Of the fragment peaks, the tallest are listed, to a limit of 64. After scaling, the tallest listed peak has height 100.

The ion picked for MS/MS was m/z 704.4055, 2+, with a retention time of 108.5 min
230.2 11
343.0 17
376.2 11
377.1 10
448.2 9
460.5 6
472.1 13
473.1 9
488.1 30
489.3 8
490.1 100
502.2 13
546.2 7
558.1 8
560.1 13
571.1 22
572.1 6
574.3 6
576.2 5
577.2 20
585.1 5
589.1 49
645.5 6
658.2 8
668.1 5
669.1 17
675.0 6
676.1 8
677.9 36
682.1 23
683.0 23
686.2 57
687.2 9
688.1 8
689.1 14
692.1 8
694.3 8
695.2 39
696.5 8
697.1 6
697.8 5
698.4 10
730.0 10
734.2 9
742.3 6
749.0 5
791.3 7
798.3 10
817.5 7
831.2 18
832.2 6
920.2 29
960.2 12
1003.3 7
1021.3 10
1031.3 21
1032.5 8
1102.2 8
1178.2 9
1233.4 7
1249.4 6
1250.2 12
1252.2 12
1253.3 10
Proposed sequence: (tmt)-FAETIETVLR
Assignment confidence: 0.99
Modifications: a TMT 6/10/11-plex tag on the N-terminus
Error: -0.5 ppm
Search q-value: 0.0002
Organism: Mus musculus
What each peak is: b(2) 448.2 | y(4) 488.1 | y(4) 13C 489.3 | b(3) 577.2 | b(4) 677.9 | precursor-H2O++ 695.2 | y(6) 730.0 | b(5) 791.3 | y(7) 831.2 | y(7) 13C 832.2 | b(6) 920.2 | y(8) 960.2 | b(7)-H2O 1003.3 | b(7) 1021.3 | y(9) 1031.3 | y(9) 13C 1032.5 | b(8)-H2O 1102.2 | b(9) 1233.4

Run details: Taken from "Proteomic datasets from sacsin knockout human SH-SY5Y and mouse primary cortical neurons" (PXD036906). The origin of the sample is Mus musculus. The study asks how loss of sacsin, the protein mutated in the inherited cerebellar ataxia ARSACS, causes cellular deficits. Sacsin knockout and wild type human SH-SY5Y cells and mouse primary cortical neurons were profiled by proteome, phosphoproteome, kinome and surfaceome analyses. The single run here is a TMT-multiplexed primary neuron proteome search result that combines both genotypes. Protease: trypsin. Frag. method: CID. Fragments were measured at unit resolution, so match them within 0.5 m/z.